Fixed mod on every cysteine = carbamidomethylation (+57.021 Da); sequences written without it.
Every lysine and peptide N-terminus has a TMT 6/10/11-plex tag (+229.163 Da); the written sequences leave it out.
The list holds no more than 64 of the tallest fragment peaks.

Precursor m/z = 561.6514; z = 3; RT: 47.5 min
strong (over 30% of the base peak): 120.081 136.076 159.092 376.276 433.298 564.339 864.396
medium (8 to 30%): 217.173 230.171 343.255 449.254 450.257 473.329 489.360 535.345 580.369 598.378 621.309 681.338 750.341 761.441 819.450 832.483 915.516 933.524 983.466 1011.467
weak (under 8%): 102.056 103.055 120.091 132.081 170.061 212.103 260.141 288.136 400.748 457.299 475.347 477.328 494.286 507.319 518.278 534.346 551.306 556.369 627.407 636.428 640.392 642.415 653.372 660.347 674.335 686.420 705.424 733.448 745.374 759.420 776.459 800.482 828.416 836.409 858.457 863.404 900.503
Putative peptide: LPASYATWMGK
Chance of being right: 0.99
PTMs: only the fixed ones
Elemental formula: C73[13C]8H125N15[15N]2O19S
Mass error: +3.3 ppm
Matched intensity: 41%
Bond coverage: 8 of 10
Protein: Xaa-Pro dipeptidase (Pepd, Q5I0D7)
Residues: 100-110
Taxon: Rattus norvegicus
Precursor neutral mass: 1681.932 Da
Order not fixed by the main ion series: P2-S4
Ion assignments:
* 136.076 = immonium Y
* 159.092 = immonium W
* 230.171 = intact tag
* 343.255 = b1
* 376.276 = y1
* 433.298 = y2
* 564.339 = y3
* 580.369 = b4-H2O
* 598.378 = b4
* 733.448 = a5
* 761.441 = b5
* 832.483 = b6
* 915.516 = b7-H2O
* 933.524 = b7

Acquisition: Source organism: Rattus norvegicus. Sample conditions: material: adenohypophysis; multiplexed conditions: negative control and GnRH (gonadorelin) treated. enzyme=trypsin. The instrument was Q Exactive HF, and the fragmentation method was HCD.